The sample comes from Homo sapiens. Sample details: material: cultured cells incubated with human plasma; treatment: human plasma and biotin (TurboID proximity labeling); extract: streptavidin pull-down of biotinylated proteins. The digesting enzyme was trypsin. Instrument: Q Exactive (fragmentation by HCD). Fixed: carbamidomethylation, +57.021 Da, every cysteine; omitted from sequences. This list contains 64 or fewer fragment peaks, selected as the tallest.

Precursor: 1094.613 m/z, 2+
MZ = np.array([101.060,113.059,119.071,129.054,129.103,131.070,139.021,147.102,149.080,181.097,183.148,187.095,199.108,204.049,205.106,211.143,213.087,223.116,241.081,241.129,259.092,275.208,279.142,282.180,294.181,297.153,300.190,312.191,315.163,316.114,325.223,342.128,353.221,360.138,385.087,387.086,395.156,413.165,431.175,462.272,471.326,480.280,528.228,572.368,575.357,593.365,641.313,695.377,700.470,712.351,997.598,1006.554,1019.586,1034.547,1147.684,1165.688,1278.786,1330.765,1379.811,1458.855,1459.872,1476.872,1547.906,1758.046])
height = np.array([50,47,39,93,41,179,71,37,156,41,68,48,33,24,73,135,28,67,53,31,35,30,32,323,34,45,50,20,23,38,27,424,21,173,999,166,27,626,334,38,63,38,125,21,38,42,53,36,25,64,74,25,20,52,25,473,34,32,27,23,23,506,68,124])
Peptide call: (ac)-SETAPLAPTIPAPAEKTPVKK (confidence 0.99)
Elemental formula: C99H166N24O31
Calculated monoisotopic mass: 2187.2151 Da
From protein: Histone H1.3 (H1-3, P16402)
Residues: 2-22
Organism: Homo sapiens
Order not shown by the fragments: S1-E2, P11-A12, P13-E15, P18-V19
Ions assigned: {"y1-H2O": 129.103, "internal PT-H2O": 181.097, "internal PL-CO": 183.148, "internal PT": 199.108, "internal PL": 211.143, "b2-H2O": 241.081, "b2": 259.092, "y2": 275.208, "internal APL": 282.180, "internal PTI-H2O": 294.181, "internal PTI": 312.191, "internal PVK": 325.223, "b3-H2O": 342.128, "b3": 360.138, "b4-H2O": 413.165, "b4": 431.175, "y4": 471.326, "internal PLAPT": 480.280, "b5": 528.228, "y5": 572.368, "internal PLAPTI": 593.365, "b6": 641.313, "y6": 700.470, "b7": 712.351, "y9": 997.598, "y11-H2O": 1147.684, "y11": 1165.688, "y12": 1278.786, "y13": 1379.811, "y14-H2O": 1458.855, "y14": 1476.872, "y15": 1547.906, "y17": 1758.046}